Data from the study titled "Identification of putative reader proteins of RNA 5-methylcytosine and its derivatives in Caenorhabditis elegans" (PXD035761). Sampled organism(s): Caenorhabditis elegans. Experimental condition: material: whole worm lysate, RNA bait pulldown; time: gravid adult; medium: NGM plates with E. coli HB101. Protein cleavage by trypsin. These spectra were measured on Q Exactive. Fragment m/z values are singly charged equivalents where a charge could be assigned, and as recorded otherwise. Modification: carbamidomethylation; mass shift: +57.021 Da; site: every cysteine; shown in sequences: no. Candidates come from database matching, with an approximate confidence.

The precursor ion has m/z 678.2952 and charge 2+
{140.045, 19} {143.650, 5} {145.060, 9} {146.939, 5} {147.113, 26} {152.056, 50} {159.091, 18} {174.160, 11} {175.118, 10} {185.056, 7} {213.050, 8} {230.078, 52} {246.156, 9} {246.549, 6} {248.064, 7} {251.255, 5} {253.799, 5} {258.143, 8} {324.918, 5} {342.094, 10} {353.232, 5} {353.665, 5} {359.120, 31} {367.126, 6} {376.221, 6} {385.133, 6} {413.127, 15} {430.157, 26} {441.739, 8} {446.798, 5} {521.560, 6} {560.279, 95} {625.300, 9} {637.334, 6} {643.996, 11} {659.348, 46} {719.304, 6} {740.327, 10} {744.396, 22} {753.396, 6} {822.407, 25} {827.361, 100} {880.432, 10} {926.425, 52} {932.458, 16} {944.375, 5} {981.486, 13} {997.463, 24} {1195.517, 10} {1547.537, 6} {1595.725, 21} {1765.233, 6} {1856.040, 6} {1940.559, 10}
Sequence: DNEAVSDFAMEK
Estimated confidence: firm, 99%
Mods: none
Chemical formula: C56H86N14O23S
Calculated mass: 1354.5711 Da
Mass error: +3.5 ppm
Share of listed intensity explained: 41%
Backbone bonds with an ion: 7 of 11
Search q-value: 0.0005
From protein: Probable pre-mRNA-splicing factor ATP-dependent RNA helicase mog-1 (mog-1, P34498)
Position in protein: 421-432
Stretches of unproven order: D1-N2, F8-E11
Assigned peaks:
ion	m/z
y1	147.113
b2-NH3	213.050
b2	230.078
y2-H2O	258.143
b3-NH3	342.094
b3	359.120
b4-NH3	413.127
b4	430.157
y5	625.300
y6	740.327
y7	827.361
y8	926.425
y9	997.463